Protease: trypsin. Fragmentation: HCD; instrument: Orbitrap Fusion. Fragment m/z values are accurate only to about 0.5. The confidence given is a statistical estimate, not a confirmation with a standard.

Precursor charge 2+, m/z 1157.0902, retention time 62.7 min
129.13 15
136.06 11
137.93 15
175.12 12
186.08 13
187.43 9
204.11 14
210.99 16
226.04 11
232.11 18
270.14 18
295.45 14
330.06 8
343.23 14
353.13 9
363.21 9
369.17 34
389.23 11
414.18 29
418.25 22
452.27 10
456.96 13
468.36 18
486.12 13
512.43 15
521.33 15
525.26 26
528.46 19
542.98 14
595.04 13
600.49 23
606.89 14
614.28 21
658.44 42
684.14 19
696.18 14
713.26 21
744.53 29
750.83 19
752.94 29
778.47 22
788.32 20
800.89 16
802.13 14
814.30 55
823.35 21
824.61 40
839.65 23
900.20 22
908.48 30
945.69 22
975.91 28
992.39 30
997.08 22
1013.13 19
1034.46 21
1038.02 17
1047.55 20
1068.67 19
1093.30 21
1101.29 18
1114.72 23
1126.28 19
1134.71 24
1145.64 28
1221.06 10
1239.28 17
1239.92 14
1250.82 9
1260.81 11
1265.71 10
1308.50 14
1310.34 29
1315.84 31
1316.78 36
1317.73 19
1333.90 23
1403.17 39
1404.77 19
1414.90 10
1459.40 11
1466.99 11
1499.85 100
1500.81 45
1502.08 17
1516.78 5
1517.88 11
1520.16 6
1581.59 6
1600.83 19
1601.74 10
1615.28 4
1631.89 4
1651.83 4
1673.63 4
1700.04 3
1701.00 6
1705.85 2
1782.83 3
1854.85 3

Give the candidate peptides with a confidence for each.
GTSPAAEVTPSPPEPAPALEAPAR (99%)

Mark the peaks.
175.12: y(1), 343.23: y(3) or b(4), 414.18: b(5) or y(4), 525.26: y(5)-H2O, 614.28: b(7), 658.44: y(13)^2+, 713.26: b(8), 800.89: y(16)^2+, 814.30: b(9), 824.61: y(8), 992.39: y(10), 1315.84: y(13), 1403.17: y(14), 1499.85: y(15), 1500.81: y(15) 13C, 1600.83: y(16), 1601.74: y(16) 13C, 1700.04: y(17)

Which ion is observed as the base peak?
m/z 1499.85, ion y(15), the last 15 residues (PSPPEPAPALEAPAR), charge 1+.

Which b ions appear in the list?
b7, b8 and b9.